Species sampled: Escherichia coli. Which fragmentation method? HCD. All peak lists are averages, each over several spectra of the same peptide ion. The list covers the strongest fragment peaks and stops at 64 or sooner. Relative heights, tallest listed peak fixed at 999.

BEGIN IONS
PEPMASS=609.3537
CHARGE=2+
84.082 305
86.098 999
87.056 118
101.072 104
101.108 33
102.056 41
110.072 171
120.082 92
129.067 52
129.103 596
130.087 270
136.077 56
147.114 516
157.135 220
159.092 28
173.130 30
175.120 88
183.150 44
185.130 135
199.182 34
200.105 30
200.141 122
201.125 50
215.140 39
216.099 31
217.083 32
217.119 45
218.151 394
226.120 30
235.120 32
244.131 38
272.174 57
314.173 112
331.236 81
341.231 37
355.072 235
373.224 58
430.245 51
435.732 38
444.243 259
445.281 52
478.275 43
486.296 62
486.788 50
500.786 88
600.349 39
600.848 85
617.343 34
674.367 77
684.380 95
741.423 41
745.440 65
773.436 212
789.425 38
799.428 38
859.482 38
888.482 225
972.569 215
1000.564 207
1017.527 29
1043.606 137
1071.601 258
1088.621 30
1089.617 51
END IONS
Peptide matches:
- LAREFGVNLAK [0.99]
Mods: none | Chemical formula: C55H92N16O15 | Intensity explained: 73% | Bond coverage: 8 of 10 | Taxon: Escherichia coli | Stretches of unproven order: L1-A2, E4-F5
Matched peaks:
* 84.082 = K-NH3 immonium
* 86.098 = L/I immonium
* 87.056 = N immonium
* 101.108 = K immonium
* 102.056 = E immonium
* 120.082 = F immonium
* 129.103 = y1-H2O
* 130.087 = y1-NH3
* 147.114 = y1
* 157.135 = a2
* 185.130 = b2
* 200.141 = y2-H2O
* 201.125 = y2-NH3
* 218.151 = y2
* 331.236 = y3
* 341.231 = b3
* 435.732 = b8-NH3(2+)
* 444.243 = b8(2+)
* 445.281 = y4
* 500.786 = b9(2+)
* 600.349 = precursor-H2O(2+)
* 600.848 = precursor-NH3(2+)
* 617.343 = b5
* 674.367 = b6
* 745.440 = a7
* 773.436 = b7
* 972.569 = a9
* 1000.564 = b9
* 1043.606 = a10
* 1071.601 = b10